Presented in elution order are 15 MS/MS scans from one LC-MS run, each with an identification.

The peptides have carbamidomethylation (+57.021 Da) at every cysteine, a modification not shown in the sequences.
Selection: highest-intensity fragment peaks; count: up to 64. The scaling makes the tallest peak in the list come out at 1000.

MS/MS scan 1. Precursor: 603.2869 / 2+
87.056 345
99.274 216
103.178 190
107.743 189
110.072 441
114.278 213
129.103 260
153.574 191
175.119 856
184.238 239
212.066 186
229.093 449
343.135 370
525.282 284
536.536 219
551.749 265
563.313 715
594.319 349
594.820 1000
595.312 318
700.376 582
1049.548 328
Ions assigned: y1 at 175.119; y5 at 563.313; y6 at 700.376; b2 at 229.093; b3 at 343.135; b2-NH3 at 212.066; a1 at 87.056; immonium H at 110.072
Rank 1: NNNYHSTSLR - 99%
Modified residues: none
Formula: C49H76N18O18
Monoisotopic mass: 1204.5585 Da
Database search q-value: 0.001
Protein: Phosphoenolpyruvate carboxykinase (ATP) (ASPBRDRAFT_166695, A0A1L9V113)
Location: 34-43
Taxon: Aspergillus brasiliensis
Stretches of unproven order: S6-L9

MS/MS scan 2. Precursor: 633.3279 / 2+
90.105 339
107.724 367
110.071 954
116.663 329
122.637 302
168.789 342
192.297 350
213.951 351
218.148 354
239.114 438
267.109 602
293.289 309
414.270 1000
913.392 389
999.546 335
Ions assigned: y2 at 218.148; y4 at 414.270; y10 at 999.546; b2 at 267.109; a2 at 239.114; immonium H at 110.071
Rank 1: HETGGELQPVAK - 90%
Modified residues: none
Formula: C54H88N16O19
Monoisotopic mass: 1264.6412 Da
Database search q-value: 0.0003
Protein: Protein transport protein SEC31 (ASPBRDRAFT_39048, A0A1L9UYA8)
Location: 53-64
Taxon: Aspergillus brasiliensis
Stretches of unproven order: H1-E2, T3-Q8, P9-V10, A11-K12

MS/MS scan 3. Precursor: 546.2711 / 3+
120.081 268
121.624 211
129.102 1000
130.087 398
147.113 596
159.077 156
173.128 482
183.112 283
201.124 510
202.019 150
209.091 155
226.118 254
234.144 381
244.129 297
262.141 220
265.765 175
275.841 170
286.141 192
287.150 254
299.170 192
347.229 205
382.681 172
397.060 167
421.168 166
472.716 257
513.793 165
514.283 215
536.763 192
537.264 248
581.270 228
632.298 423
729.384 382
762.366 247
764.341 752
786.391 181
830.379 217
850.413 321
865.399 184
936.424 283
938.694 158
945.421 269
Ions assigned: y1 at 147.113; y2 at 234.144; y8 at 764.341; y8++ at 382.681; y9 at 865.399; y10 at 936.424; y16++ at 762.366; b2 at 201.124; y1-H2O at 129.102; y1-NH3 at 130.087; y12-H2O++ at 581.270; b2-H2O at 183.112; a2 at 173.128; int TPS at 286.141
Rank 1: LSASVDKATPSSGDSSK - 90%
Modified residues: none
Formula: C66H113N19O29
Monoisotopic mass: 1635.7952 Da
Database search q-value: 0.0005
Protein: Rieske domain-containing protein (ASPBRDRAFT_200894, A0A1L9U4J5)
Location: 331-347
Taxon: Aspergillus brasiliensis
Stretches of unproven order: A3-K7, P10-S15

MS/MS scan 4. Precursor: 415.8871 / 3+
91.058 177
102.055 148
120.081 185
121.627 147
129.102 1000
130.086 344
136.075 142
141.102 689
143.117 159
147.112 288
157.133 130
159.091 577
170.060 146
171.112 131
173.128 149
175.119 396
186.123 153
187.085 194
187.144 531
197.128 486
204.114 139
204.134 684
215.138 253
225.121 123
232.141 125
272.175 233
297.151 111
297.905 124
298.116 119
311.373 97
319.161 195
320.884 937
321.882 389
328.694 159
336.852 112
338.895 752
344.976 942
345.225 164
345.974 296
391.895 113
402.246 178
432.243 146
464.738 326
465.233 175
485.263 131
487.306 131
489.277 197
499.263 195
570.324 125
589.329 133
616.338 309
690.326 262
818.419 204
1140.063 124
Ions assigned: y1 at 147.112; y2 at 204.134; y3 at 319.161; y4 at 432.243; y6 at 690.326; y7 at 818.419; y1-H2O at 129.102; y1-NH3 at 130.086; y2-H2O at 186.123; y8-H2O++ at 464.738; y8-NH3++ at 465.233; a2 at 272.175; immonium E at 102.055; immonium W at 159.091
Rank 1: LWQKEEIDGK - 98%
Modified residues: none
Formula: C56H88N14O18
Monoisotopic mass: 1244.6401 Da
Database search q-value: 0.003
Protein: KOW domain-containing protein (ASPBRDRAFT_77378, A0A1L9UBR2)
Location: 126-135
Taxon: Aspergillus brasiliensis
Stretches of unproven order: L1-Q3

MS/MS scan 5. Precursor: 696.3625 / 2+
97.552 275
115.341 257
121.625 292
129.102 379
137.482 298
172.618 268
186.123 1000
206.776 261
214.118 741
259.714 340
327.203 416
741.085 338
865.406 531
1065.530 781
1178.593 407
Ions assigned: y7 at 865.406; y9 at 1065.530; y10 at 1178.593; b2 at 214.118; b3 at 327.203; a2 at 186.123
Rank 1: NVISIEMHHGVR - 90%
Modified residues: none
Formula: C59H98N20O17S
Monoisotopic mass: 1390.7140 Da
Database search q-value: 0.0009
Protein: Large ribosomal subunit protein uL6 alpha-beta domain-containing protein (ASPBRDRAFT_41871, A0A1L9UQW2)
Location: 51-62
Taxon: Aspergillus brasiliensis
Stretches of unproven order: N1-V2, S4-I5, E6-R12

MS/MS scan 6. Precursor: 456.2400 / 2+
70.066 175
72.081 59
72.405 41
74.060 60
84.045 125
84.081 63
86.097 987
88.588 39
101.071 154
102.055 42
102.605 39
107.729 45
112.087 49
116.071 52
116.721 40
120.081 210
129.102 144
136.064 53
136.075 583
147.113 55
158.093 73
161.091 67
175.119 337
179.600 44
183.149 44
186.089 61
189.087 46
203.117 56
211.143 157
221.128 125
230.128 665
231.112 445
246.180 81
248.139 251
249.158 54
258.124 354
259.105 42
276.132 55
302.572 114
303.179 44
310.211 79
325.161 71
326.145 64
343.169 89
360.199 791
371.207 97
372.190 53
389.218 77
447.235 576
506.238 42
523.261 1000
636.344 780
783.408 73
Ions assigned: y1 at 175.119; y2 at 303.179; y3 at 360.199; y4 at 523.261; y5 at 636.344; y6 at 783.408; b2 at 276.132; b3 at 389.218; y1-NH3 at 158.093; y3-NH3 at 343.169; y4-NH3 at 506.238; b2-H2O at 258.124; b2-NH3 at 259.105; b3-H2O at 371.207; b3-NH3 at 372.190; a1 at 101.071; a2 at 248.139; prec-H2O++ at 447.235; immonium Q-NH3 at 84.045; immonium L/I at 86.097; immonium R-NH3 at 112.087; immonium F at 120.081; immonium Y at 136.075
Rank 1: QFLYGQR - 99%
Modified residues: none
Formula: C42H62N12O11
Monoisotopic mass: 910.4661 Da
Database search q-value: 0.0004
Protein: Alpha-mannosidase (ASPBRDRAFT_115517, A0A1L9UVH3)
Location: 380-386
Taxon: Aspergillus brasiliensis
Stretches of unproven order: none

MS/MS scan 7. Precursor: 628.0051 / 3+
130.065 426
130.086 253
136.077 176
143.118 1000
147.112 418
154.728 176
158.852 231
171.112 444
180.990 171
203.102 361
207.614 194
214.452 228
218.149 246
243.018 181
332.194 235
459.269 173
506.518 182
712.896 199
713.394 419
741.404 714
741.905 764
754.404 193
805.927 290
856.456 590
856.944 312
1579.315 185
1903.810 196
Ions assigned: y1 at 147.112; y2 at 218.149; y3 at 332.194; y13++ at 712.896; y14++ at 741.404; y15++ at 805.927; y16++ at 856.456; b2 at 171.112; y1-NH3 at 130.086; a2 at 143.118; y14++ iso1 at 741.905
Rank 1: AVTEGPAAVREQLEVNAK - 90%
Modified residues: none
Formula: C80H136N24O28
Monoisotopic mass: 1880.9956 Da
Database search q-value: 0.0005
Protein: 5-methyltetrahydropteroyltriglutamate--homocysteine S-methyltransferase (ASPBRDRAFT_31046, A0A1L9UI03)
Location: 376-393
Taxon: Aspergillus brasiliensis
Stretches of unproven order: A1-V2, P6-V15

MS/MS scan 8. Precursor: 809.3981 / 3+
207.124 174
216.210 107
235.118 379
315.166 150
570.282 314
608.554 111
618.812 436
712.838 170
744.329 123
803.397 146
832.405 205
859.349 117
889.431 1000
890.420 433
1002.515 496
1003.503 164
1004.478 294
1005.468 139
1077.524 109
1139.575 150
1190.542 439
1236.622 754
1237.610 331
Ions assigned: y8 at 832.405; y9 at 889.431; y10 at 1002.515; y11 at 1139.575; y11++ at 570.282; y12 at 1236.622; y12++ at 618.812; b3 at 315.166; b8 at 744.329; b10 at 1004.478; b11 at 1190.542; b13++ at 712.838; prec-H2O+++ at 803.397; int PH-CO at 207.124; int PH at 235.118
Rank 1: KADGSGNNFLWPHIGAAGSHYAR - 90%
Modified residues: none
Formula: C108H156N34O31
Monoisotopic mass: 2425.1676 Da
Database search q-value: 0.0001
Protein: linoleate 8R-lipoxygenase (ASPBRDRAFT_127895, A0A1L9UH05)
Location: 132-154
Taxon: Aspergillus brasiliensis
Stretches of unproven order: K1-D3, G4-N8, F9-L10, A16-R23

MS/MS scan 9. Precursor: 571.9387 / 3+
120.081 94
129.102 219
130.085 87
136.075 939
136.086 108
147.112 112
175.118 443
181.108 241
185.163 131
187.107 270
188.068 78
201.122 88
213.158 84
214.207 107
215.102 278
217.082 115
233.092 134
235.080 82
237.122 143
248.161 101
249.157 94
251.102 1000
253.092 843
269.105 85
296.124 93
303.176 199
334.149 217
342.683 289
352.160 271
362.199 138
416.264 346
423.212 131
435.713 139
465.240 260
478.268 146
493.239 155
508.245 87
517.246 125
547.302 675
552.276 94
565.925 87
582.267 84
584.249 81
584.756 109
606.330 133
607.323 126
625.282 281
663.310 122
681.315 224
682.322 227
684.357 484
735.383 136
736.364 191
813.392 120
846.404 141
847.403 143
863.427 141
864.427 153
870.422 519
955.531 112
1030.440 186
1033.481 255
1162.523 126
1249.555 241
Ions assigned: y1 at 175.118; y2 at 303.176; y3 at 416.264; y4 at 547.302; y5 at 684.357; y5++ at 342.683; y6 at 813.392; y7 at 870.422; y7++ at 435.713; y8 at 1033.481; y8++ at 517.246; y9 at 1162.523; y10 at 1249.555; y10++ at 625.282; b2 at 253.092; b3 at 352.160; b4 at 465.240; b5 at 552.276; b6 at 681.315; b9 at 1030.440; b10++ at 584.249; y8-H2O++ at 508.245; b2-H2O at 235.080; b3-H2O at 334.149; b6-H2O at 663.310; prec-H2O+++ at 565.925; int VL-CO at 185.163; int DV-CO at 187.107; int LS at 201.122; int VL at 213.158; int DV at 215.102; int SE at 217.082; int HM at 269.105; immonium Y at 136.075; b10++ iso1 at 584.756
Rank 1: HDVLSEYGEHMIQR - 99%
Modified residues: none
Formula: C73H112N22O24S
Monoisotopic mass: 1712.7941 Da
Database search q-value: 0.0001
Protein: linoleate 8R-lipoxygenase (ASPBRDRAFT_127895, A0A1L9UH05)
Location: 849-862
Taxon: Aspergillus brasiliensis
Stretches of unproven order: H1-D2

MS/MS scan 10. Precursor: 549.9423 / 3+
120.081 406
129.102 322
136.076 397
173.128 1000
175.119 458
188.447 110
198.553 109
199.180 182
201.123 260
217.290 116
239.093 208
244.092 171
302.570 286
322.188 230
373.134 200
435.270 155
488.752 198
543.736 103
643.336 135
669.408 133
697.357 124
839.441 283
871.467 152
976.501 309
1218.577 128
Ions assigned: y1 at 175.119; y2 at 322.188; y7 at 839.441; y8 at 976.501; y8++ at 488.752; b2 at 201.123; a2 at 173.128; int DQ at 244.092; int DQE at 373.134; immonium F at 120.081
Rank 1: TVDQEVHAAFVEFR - 90%
Modified residues: none
Formula: C74H110N20O23
Monoisotopic mass: 1646.8053 Da
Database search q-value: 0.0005
Protein: Uncharacterized protein (ASPBRDRAFT_31896, A0A1L9UED0)
Location: 4-17
Taxon: Aspergillus brasiliensis
Stretches of unproven order: T1-V2, D3-V6, A8-E12

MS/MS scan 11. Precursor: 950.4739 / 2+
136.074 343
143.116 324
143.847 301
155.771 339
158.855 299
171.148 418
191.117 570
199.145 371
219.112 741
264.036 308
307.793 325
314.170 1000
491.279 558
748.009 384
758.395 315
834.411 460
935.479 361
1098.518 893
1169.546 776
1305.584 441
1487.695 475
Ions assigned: y5 at 491.279; y8 at 834.411; y9 at 935.479; y10 at 1098.518; y11 at 1169.546; y14 at 1487.695; b2 at 199.145; b3 at 314.170; a2 at 171.148; int FA-CO at 191.117; int FA at 219.112; immonium Y at 136.074
Rank 1: VVDVGNFAYTDLDGSVTK - 90%
Modified residues: none
Formula: C84H130N20O30
Monoisotopic mass: 1898.9262 Da
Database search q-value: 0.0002
Protein: Phosphoglucomutase (ASPBRDRAFT_26569, A0A1L9UWS2)
Location: 462-479
Taxon: Aspergillus brasiliensis
Stretches of unproven order: G5-F7, D11-D13, G14-K18

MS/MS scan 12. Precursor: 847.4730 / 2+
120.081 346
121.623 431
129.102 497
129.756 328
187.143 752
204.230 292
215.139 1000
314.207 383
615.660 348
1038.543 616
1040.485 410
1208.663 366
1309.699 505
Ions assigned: y10 at 1038.543; y13 at 1309.699; b2 at 215.139; b3 at 314.207; y1-H2O at 129.102; a2 at 187.143; immonium F at 120.081
Rank 1: TIVATGISSGLGFETIK - 90%
Modified residues: none
Formula: C76H128N18O25
Monoisotopic mass: 1692.9298 Da
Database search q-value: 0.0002
Protein: Uncharacterized protein (ASPBRDRAFT_32780, A0A1L9UBI7)
Location: 4-20
Taxon: Aspergillus brasiliensis
Stretches of unproven order: T1-I2, T5-I7, S8-K17

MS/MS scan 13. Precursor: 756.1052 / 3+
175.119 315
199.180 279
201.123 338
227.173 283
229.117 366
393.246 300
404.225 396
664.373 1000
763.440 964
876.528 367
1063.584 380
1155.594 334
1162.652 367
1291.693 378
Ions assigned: y1 at 175.119; y4 at 404.225; y6 at 664.373; y7 at 763.440; y8 at 876.528; b2 at 227.173; b10 at 1063.584; b11 at 1162.652; b12 at 1291.693; a2 at 199.180; int VE-CO at 201.123; int VE at 229.117
Rank 1: IITTHLQQAGVEVLVFLTAGR - 90%
Modified residues: none
Formula: C103H172N28O29
Monoisotopic mass: 2265.2845 Da
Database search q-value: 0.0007
Protein: Amidase domain-containing protein (ASPBRDRAFT_138510, A0A1L9U3M9)
Location: 377-397
Taxon: Aspergillus brasiliensis
Stretches of unproven order: T3-G10, F16-L17, T18-G20

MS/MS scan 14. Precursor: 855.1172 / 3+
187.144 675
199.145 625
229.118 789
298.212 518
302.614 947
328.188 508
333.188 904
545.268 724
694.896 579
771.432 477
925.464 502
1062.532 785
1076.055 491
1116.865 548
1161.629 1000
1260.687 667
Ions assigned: y3 at 333.188; y5 at 545.268; y7 at 771.432; y11 at 1161.629; y12 at 1260.687; y13++ at 694.896; b2 at 229.118; b3 at 328.188
Rank 1: LDVLDDFDEIKVGVAYILPDGTR - 90%
Modified residues: none
Formula: C116H183N27O38
Monoisotopic mass: 2562.3217 Da
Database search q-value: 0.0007
Protein: Adenylosuccinate synthetase (ASPBRDRAFT_52378, A0A1L9URJ0)
Location: 328-350
Taxon: Aspergillus brasiliensis
Stretches of unproven order: L1-D2, L4-I10, G13-Y16, P19-D20, G21-R23

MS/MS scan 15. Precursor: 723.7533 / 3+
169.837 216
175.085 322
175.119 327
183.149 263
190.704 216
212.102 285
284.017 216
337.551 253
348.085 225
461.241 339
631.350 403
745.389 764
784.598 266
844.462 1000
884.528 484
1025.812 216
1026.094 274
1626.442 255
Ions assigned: y1 at 175.119; y4 at 461.241; y6 at 631.350; y7 at 745.389; y8 at 844.462; b8 at 884.528
Rank 1: KAVVILEMIQTVVNGISQAR - 90%
Modified residues: none
Formula: C95H169N27O28S
Monoisotopic mass: 2168.2351 Da
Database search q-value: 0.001
Protein: Uncharacterized protein (ASPBRDRAFT_193969, A0A1L9UUE7)
Location: 1323-1342
Taxon: Aspergillus brasiliensis
Stretches of unproven order: K1-M8, I9-V12, G15-I16, S17-A19

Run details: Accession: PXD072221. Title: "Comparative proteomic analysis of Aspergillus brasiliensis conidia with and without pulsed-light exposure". Sample origin: Aspergillus brasiliensis CBS 101740. Sample details: strain: CBS 101740; material: conidia; treatment: pulsed light; dose: 1.24 J/cm2. Proteins were proteolysed with trypsin. The spectra were recorded on Q Exactive HF.